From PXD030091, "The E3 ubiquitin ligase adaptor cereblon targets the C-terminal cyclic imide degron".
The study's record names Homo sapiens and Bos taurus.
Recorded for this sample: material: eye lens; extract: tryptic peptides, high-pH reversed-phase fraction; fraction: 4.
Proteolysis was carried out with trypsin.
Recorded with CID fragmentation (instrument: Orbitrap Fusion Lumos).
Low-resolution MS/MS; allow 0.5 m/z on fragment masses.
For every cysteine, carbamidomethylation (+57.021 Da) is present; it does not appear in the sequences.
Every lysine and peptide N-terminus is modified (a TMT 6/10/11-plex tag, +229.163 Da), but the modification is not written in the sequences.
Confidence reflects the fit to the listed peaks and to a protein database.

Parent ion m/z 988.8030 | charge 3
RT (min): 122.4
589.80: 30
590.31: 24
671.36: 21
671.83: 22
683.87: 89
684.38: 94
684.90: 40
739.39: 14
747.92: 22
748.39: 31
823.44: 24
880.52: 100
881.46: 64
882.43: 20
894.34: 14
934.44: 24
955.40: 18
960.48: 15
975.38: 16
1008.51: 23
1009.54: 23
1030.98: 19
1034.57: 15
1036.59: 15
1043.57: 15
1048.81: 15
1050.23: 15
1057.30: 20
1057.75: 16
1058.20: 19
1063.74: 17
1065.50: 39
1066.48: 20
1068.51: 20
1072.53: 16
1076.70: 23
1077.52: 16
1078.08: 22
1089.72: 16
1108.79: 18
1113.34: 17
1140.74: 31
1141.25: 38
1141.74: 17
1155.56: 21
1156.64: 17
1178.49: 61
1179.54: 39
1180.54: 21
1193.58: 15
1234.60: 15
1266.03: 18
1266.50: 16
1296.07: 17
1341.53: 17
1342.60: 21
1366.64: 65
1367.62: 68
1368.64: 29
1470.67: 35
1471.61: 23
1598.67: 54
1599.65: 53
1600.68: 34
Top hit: VDSGCWMLYEQPNFQGPQYFLR
P(correct): 0.50
Other possibilities: VDSGCWMIYEQPNFQGPQYFLR (0.50)
The I/L forms fit the peaks equally well.
Fragment ions, assuming the first:
589.80: 30 [b8++]
590.31: 24 [?]
671.36: 21 [?]
671.83: 22 [?]
683.87: 89 [y11++]
684.38: 94 [?]
684.90: 40 [?]
739.39: 14 [?]
747.92: 22 [y12++]
748.39: 31 [b5]
823.44: 24 [y6]
880.52: 100 [y7]
881.46: 64 [y7 M+1]
882.43: 20 [?]
894.34: 14 [?]
934.44: 24 [b6]
955.40: 18 [?]
960.48: 15 [?]
975.38: 16 [?]
1008.51: 23 [y8]
1009.54: 23 [?]
1030.98: 19 [?]
1034.57: 15 [?]
1036.59: 15 [?]
1043.57: 15 [?]
1048.81: 15 [?]
1050.23: 15 [?]
1057.30: 20 [?]
1057.75: 16 [?]
1058.20: 19 [?]
1063.74: 17 [?]
1065.50: 39 [b7]
1066.48: 20 [b7 M+1]
1068.51: 20 [?]
1072.53: 16 [?]
1076.70: 23 [?]
1077.52: 16 [?]
1078.08: 22 [?]
1089.72: 16 [?]
1108.79: 18 [?]
1113.34: 17 [?]
1140.74: 31 [?]
1141.25: 38 [?]
1141.74: 17 [?]
1155.56: 21 [y9]
1156.64: 17 [y9 M+1]
1178.49: 61 [b8]
1179.54: 39 [b8 M+1]
1180.54: 21 [?]
1193.58: 15 [?]
1234.60: 15 [?]
1266.03: 18 [b19++]
1266.50: 16 [?]
1296.07: 17 [?]
1341.53: 17 [b9]
1342.60: 21 [?]
1366.64: 65 [y11]
1367.62: 68 [y11 M+1]
1368.64: 29 [?]
1470.67: 35 [b10]
1471.61: 23 [b10 M+1]
1598.67: 54 [b11]
1599.65: 53 [b11 M+1]
1600.68: 34 [?]